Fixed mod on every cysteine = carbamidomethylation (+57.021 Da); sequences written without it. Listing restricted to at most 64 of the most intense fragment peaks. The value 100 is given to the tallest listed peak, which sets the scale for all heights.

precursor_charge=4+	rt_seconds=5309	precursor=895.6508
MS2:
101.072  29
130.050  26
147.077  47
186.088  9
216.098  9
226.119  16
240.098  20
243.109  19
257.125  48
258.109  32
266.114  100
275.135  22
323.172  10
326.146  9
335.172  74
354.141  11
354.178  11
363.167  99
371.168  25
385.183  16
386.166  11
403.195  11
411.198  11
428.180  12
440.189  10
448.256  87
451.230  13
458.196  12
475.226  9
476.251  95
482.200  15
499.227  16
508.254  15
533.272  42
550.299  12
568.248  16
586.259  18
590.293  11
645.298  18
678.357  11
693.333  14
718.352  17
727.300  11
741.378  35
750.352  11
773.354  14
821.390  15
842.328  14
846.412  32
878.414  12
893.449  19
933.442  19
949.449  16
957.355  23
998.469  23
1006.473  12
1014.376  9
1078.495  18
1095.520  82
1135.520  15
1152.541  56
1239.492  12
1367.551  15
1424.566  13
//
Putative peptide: (pyro)-QGPPLGGQQSQPSAGDGNQDDGPQQGPPQQGGQQQQ [90%]
Modified residues: cyclisation to pyroglutamate on the N-terminus
Formula: C144H219N49O59
Monoisotopic mass: 3578.5643 Da
Intensity explained: 76%
Cleavages seen: 16 of 35
Order not fixed by the main ion series: Q1-P3, Q11-Q25, P28-Q29, G31-Q33
Peak identities:
immonium Q: 101.072
y1-NH3: 130.050
y1: 147.077
int GQ: 186.088
int QS: 216.098
int QP: 226.119
int NQ: 243.109
y2-H2O: 257.125
y2-NH3: 258.109
b3: 266.114
y2: 275.135
int PPQ: 323.172
a4: 335.172
int PQQ: 354.178
b4: 363.167
int GGQQ: 371.168
y3-H2O: 385.183
y3-NH3: 386.166
y3: 403.195
int GPQQ: 411.198
int PSAGD: 428.180
a5: 448.256
int PPQQ: 451.230
b5: 476.251
int PQQGP: 508.254
b6: 533.272
int PPLGGQ: 550.299
b7: 590.293
y6: 645.298
b8: 718.352
y7: 773.354
b9: 846.412
b10: 933.442
y9: 998.469
y10-NH3: 1078.495
y10: 1095.520
y11-NH3: 1135.520
y11: 1152.541

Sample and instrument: The sample was taken from Homo sapiens. Recorded for this sample: material: stimulated saliva; extract: LysC and trypsin digest; method: nano-LC C18 reversed phase, Q Exactive HF, top12 DDA HCD. Fragmentation was carried out by HCD.